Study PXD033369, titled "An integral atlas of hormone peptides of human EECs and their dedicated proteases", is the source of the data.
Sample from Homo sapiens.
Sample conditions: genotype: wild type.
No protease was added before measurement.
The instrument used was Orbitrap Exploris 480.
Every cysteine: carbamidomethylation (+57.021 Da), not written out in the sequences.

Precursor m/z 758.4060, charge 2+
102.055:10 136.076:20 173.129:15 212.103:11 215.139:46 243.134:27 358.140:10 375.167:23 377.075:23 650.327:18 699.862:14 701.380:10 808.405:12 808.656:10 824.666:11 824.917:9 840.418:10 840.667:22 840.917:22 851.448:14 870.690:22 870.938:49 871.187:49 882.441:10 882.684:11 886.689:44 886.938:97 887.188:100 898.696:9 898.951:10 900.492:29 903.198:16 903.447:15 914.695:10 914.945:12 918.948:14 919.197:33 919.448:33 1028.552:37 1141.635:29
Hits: {"NPYLQGQRLDNVV": 0.99}
Formula: C66H106N20O21 | Precursor mass error: +8.8 ppm | Backbone bonds with an ion: 7 of 12 | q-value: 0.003 | Measured neutral mass: 1514.797 Da
Matched peaks:
  136.076 Imm-Y
  212.103 b2+
  358.140 b3-NH3+
  375.167 b3+
  650.327 b11++
  699.862 b12++
  701.380 y12++
  900.492 y8+
  1028.552 y9+
  1141.635 y10+